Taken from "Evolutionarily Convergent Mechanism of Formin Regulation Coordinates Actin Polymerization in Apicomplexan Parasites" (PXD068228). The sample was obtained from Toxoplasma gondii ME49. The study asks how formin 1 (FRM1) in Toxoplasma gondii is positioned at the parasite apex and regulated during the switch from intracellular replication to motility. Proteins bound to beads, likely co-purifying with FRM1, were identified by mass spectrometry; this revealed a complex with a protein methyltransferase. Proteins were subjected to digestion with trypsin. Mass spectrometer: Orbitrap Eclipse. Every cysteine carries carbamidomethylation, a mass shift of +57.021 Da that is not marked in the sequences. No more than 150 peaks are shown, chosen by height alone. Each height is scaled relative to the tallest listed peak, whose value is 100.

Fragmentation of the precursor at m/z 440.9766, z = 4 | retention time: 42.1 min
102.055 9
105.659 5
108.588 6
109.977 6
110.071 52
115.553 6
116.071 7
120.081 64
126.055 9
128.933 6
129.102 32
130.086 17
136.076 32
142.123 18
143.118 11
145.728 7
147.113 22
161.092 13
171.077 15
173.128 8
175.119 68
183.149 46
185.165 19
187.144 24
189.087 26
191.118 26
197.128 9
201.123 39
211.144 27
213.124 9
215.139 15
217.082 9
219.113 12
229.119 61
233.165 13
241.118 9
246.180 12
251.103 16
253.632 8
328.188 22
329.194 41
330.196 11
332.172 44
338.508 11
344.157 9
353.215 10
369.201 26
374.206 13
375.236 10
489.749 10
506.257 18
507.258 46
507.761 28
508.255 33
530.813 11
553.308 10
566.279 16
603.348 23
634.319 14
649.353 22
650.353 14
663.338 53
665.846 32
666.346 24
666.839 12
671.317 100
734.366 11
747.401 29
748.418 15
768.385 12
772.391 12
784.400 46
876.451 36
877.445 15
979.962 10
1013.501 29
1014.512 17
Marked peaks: y1 (175.12), F immonium (120.08), H immonium (110.07), y8²⁺ (507.26), y7 (876.45), internal-HELQ (508.26), y11²⁺ (665.85), y6 (747.40), y8 (1013.50), y8²⁺ 13C (507.76), y3 (369.20), a2 (187.14), y11²⁺ 13C (666.35), y4 (506.26), y8 13C (1014.51), b2 (215.14), y5 (634.32), y6²⁺ (374.21), y8³⁺ (338.51), b2-H2O (197.13), E immonium (102.06), y4²⁺ (253.63)
Suggested sequence: LTSEGFIHELQHGHR [99%]
PTMs: none
Formula: C77H117N25O23
Calculated monoisotopic mass: 1759.8754 Da
Error: +1.1 ppm
Bond coverage: 9 of 14
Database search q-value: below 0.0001
Protein's organism: Toxoplasma gondii
Observed mass: 1759.877 Da
Residues whose order the peaks leave open: L1-T2, S3-E4, G5-I7, G13-H14